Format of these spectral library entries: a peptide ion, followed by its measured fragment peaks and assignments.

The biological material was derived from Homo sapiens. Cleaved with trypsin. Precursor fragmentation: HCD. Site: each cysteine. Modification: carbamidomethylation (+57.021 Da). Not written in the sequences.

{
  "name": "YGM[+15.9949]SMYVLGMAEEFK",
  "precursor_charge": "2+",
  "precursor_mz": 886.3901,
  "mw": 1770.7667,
  "peaks": [[101.071, 16], [102.055, 21, "immonium E"], [110.071, 39], [120.081, 88, "immonium F"], [129.102, 50, "y1-18"], [130.086, 19, "y1-17"], [136.076, 83, "immonium Y"], [147.113, 50, "y1"], [155.081, 23], [169.134, 41], [197.129, 92], [201.123, 21], [215.139, 18], [221.093, 18, "b2"], [235.074, 17, "internal M[+15.9949]S"], [285.119, 24], [294.182, 38, "y2"], [296.196, 24], [304.129, 20, "b3-64"], [368.126, 19, "b3"], [510.200, 24], [512.299, 22], [552.265, 19, "y4"], [568.188, 20, "b5-18"], [619.303, 27], [623.302, 26, "y5"], [754.344, 20, "y6"], [796.413, 24], [811.362, 100, "y7"], [824.498, 11], [924.445, 88, "y8"], [1023.542, 71], [1024.572, 41], [1094.669, 39], [1122.670, 63], [1124.638, 24], [1186.576, 74, "y10"], [1237.606, 69], [1317.612, 18, "y11"], [1404.628, 29, "y12"]]
}
Confidence in the match: high, 99%

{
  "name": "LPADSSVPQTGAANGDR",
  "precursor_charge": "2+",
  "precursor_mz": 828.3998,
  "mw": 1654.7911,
  "peaks": [[169.097, 1, "internal PA"], [175.119, 4, "y1"], [183.149, 4, "a2"], [211.143, 4, "b2"], [282.181, 1, "b3"], [284.124, 12, "internal PAD"], [294.950, 5], [353.146, 2], [369.214, 2, "a4"], [371.155, 11, "internal PADS"], [397.206, 4, "b4"], [405.792, 1], [440.178, 4], [458.185, 2, "internal PADSS"], [466.232, 1, "b5-18"], [484.238, 5, "b5"], [493.734, 2, "y10(2+)"], [539.246, 10], [553.263, 5, "b6-18"], [557.259, 8, "internal PADSSV"], [624.334, 4], [625.326, 2], [634.316, 1], [642.347, 5, "a7"], [652.328, 10, "b7-18"], [660.305, 4, "y7"], [670.344, 9, "b7"], [761.357, 5, "y8"], [771.860, 7, "y16(2+)"], [819.896, 2, "precursor-17(2+)"], [969.450, 2, "y10-17"], [986.463, 100, "y10"], [1085.535, 6, "y11"], [1087.531, 2], [1172.568, 6, "y12"], [1259.601, 6, "y13"], [1260.586, 4], [1374.624, 1, "y14"], [1376.621, 2], [1445.671, 5, "y15"]]
}
Confidence in the match: high, 99%